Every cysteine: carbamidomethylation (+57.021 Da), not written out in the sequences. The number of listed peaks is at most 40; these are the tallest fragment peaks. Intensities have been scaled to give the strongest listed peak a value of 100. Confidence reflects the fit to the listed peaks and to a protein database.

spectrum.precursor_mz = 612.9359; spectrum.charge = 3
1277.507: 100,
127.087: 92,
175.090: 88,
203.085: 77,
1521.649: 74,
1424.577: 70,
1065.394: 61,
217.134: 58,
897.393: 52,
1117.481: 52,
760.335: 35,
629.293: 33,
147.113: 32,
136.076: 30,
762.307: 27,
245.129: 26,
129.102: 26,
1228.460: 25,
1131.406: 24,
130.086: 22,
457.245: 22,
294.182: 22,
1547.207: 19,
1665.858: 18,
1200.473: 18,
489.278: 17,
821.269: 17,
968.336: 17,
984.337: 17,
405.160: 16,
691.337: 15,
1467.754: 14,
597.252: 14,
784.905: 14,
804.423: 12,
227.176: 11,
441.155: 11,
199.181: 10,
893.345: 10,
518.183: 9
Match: AMLPFCGYHMGDYFK
ID confidence: confident, 99%
Modifications: only the fixed ones; Theoretical neutral mass: 1835.7834 Da; Error: +1.4 ppm; Explained intensity: 62%; Bond coverage: 10 of 14; Precursor neutral mass: 1835.786 Da; Cleavage: one end was not made by the enzyme; Residues whose order the peaks leave open: A1-M2, L3-P4, G7-Y8, G11-D12
Peak annotations: y1 = 147.113, y2 = 294.182, y3 = 457.245, y5 = 629.293, y6 = 760.335, y7 = 897.393, y9 = 1117.481, y10 = 1277.507, y11 = 1424.577, b2 = 203.085, y1-H2O = 129.102, y1-NH3 = 130.086, a2 = 175.090, PF-CO internal = 217.134, PF internal = 245.129, PFC internal = 405.160, HMGD internal = 441.155, CGYH internal = 518.183, PFCGYH internal = 762.307, immonium Y = 136.076

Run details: Comparative genomics of bovine digital dermatitis treponemes, human treponemes and a bovine gastrointestinal treponeme, supported by shotgun proteomics of the sequenced strains grown in routine culture. Proteomes were used to confirm expression of genes unique to bovine strains, such as the phosphate utilisation cluster and the mannuronic acid sugar pathway. The sample: organism: Treponema phagedenis; material: cell pellet. Protease for the digest: trypsin. Note that the instrument was Q Exactive.